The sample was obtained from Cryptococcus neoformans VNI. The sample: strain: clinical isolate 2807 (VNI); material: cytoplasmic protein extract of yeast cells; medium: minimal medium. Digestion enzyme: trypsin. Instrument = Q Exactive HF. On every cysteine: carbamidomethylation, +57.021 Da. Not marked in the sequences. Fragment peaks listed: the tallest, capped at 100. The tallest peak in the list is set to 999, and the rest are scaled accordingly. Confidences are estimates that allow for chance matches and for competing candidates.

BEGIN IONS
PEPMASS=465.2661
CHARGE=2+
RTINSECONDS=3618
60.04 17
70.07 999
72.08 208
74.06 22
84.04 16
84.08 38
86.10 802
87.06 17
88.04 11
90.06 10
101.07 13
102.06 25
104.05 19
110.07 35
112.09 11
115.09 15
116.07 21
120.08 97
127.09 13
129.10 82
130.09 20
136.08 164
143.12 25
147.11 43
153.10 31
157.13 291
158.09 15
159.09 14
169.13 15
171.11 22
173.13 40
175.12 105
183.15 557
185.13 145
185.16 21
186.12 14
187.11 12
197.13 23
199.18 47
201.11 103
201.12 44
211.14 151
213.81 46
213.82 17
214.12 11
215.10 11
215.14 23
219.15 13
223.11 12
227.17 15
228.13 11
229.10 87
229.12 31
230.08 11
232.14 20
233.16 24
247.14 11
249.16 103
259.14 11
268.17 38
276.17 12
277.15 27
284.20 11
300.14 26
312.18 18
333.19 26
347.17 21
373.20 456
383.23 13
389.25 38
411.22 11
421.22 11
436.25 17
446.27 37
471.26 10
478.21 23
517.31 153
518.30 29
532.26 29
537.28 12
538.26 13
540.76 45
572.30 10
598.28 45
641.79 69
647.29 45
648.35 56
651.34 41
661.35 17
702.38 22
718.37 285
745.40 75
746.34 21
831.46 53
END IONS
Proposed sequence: AIPMALTGR
Match confidence: 0.99
Calculated monoisotopic mass: 928.5164 Da
Precursor error: +1.3 ppm
Explained intensity: 63%
Cleavages seen: 7 of 8
From protein: ATP-dependent RNA helicase VAD1 (VAD1, Q58Z64)
Neutral mass: 928.518 Da
Cleavage: one end was not made by the enzyme
Ions assigned: P immonium = 70.07, T immonium = 74.06, L/I immonium = 86.10, M immonium = 104.05, R-NH3 immonium = 112.09, a2 = 157.13, y1-NH3 = 158.09, y1 = 175.12, int. IP-CO = 183.15, b2 = 185.13, int. LT-H2O = 197.13, int. PM-CO = 201.11, int. IP = 211.14, int. LT = 215.14, int. PM = 229.10, y2 = 232.14, int. PMA = 300.14, y3 = 333.19, y7^2+ = 373.20, y4 = 446.27, y5 = 517.31, y6 = 648.35, y7 = 745.40